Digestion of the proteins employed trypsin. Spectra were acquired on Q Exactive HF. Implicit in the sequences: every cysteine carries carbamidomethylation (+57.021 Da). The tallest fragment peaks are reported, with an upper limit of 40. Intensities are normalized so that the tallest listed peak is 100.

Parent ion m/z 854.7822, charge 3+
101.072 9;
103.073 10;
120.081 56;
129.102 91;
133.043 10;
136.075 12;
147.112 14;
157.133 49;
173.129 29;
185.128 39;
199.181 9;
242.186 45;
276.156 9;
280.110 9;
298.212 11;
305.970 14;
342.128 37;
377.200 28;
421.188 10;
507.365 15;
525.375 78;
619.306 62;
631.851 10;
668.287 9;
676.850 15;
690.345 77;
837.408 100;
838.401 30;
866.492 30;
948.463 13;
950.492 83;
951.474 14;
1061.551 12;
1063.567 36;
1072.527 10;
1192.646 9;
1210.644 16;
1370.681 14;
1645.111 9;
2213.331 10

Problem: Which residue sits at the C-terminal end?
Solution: It is lysine (K).

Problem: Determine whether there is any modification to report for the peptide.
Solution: No reportable modification.

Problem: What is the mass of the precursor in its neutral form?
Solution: It comes to 2561.325 Da, via (m/z − 1.00728) × 3.

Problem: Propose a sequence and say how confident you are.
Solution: AILKVPEDPTQCFLLFANQTEK [0.99]

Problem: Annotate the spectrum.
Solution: 101.072 (immonium Q) | 120.081 (immonium F) | 129.102 (y1-H2O) | 133.043 (immonium C(cam)) | 147.112 (y1) | 157.133 (a2) | 185.128 (b2) | 242.186 (int. LK) | 276.156 (y2) | 298.212 (b3) | 342.128 (int. PED) | 377.200 (y3) | 421.188 (int. CFL) | 507.365 (b5-H2O) | 525.375 (b5) | 619.306 (y5) | 668.287 (int. PEDPTQ) | 676.850 (b12²⁺) | 690.345 (y6) | 837.408 (y7) | 866.492 (b8) | 950.492 (y8) | 1063.567 (y9) | 1192.646 (b11) | 1210.644 (y10) | 1370.681 (y11)

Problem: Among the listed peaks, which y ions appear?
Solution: y1, y2, y3, y5, y6, y7, y8, y9, y10 and y11.

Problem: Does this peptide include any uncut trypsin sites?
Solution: 1; cleavage was missed after K4.